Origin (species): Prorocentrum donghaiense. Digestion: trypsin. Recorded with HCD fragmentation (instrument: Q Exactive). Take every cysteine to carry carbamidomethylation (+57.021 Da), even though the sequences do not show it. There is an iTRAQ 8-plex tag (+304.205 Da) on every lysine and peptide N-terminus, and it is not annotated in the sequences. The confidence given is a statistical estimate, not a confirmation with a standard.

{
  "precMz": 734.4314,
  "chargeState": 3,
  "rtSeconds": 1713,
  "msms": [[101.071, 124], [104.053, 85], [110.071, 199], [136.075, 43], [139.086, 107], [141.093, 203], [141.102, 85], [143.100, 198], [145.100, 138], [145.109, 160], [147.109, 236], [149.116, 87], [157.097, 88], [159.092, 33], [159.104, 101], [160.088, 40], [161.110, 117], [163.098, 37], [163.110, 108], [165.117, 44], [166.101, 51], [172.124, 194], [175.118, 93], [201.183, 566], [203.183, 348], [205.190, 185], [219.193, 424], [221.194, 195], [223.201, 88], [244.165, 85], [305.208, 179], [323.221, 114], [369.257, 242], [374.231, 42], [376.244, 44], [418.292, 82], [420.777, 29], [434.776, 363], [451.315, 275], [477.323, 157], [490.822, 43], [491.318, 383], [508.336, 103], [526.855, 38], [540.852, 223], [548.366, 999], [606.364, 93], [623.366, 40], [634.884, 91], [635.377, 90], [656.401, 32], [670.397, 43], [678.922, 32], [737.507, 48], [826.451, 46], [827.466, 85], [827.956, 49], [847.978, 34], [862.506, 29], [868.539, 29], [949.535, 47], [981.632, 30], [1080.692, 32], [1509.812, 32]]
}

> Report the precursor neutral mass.
2200.272 Da, calculated as (m/z − 1.00728) × 3.

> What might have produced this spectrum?
KMIVMGAQADPK [99%]

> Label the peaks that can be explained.
101.07 (imm(Q)), 104.05 (imm(M)), 305.21 (tag ion), 369.26 (b1 2+), 434.78 (b2 2+), 451.32 (y1), 491.32 (b3 2+), 540.85 (b4 2+), 548.37 (y2), 606.36 (b5 2+), 634.88 (b6 2+), 670.40 (b7 2+), 737.51 (b1), 827.47 (b10 2+), 868.54 (b2), 981.63 (b3), 1080.69 (b4)

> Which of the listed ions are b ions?
b1, b2, b3, b4, b5, b6, b7 and b10.

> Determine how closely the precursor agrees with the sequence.
A theoretical m/z of 734.4353 puts the error at -5.3 ppm.